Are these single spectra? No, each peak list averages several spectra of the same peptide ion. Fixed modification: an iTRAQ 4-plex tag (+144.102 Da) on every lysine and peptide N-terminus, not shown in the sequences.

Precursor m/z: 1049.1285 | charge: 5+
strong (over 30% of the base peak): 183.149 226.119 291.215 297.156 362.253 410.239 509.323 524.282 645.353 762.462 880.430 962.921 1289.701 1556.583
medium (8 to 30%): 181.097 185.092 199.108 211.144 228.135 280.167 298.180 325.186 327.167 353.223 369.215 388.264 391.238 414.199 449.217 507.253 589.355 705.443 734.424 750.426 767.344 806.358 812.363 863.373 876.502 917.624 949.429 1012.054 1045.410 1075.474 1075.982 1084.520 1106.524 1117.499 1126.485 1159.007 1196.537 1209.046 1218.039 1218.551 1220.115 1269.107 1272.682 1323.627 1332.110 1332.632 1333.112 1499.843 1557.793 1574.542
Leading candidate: NSNSYGIPEPAHAY(ph)AQPQTTTPLPTVASTPGAAINPLPSTQNGPVFAK
Posterior probability: 0.90
PTMs: phosphorylation on Y14 | Chemical formula: C225[13C]6H359N60[15N]2O75P | Cleavages seen: 16 of 47 | Taxon: Mus musculus | Residues the ladder does not order: N1-G6, P8-E9, P10-Y14, A15-Q16, P17-Q18, T19-L23, P24-T29, P30-N35, P36-L37, P38-Q41, P44-V45
Peak annotations: int TP-H2O at 181.097, int IP-CO at 183.149, int PS at 185.092, int TP at 199.108, int IP at 211.144, int QP at 226.119, int IN at 228.135, int PTV-H2O at 280.167, y1 at 291.215, int AQP at 297.156, int PTV at 298.180, int INP at 325.186, int PQT at 327.167, y5++ at 353.223, y2 at 362.253, int PTVA at 369.215, int PGAAI at 410.239, int PSTQ at 414.199, y3 at 509.323, int PGAAIN at 524.282, y11++ at 645.353, y5 at 705.443, y13++ at 750.426, y6 at 762.462, b6 at 767.344, b14++ at 863.373, y7 at 876.502, b7 at 880.430, b16++ at 962.921, y19++ at 1012.054, b18++ at 1075.474, b18++ 13C at 1075.982, b9 at 1106.524, b19-NH3++ at 1117.499, b21-H2O++ at 1218.039, b21-NH3++ at 1218.551, y11-NH3 at 1272.682, y11 at 1289.701, b23++ at 1332.110, b23++ 13C at 1332.632, b23++ 13C2 at 1333.112, y13 at 1499.843

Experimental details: Derived from Mus musculus. Fragmented using HCD.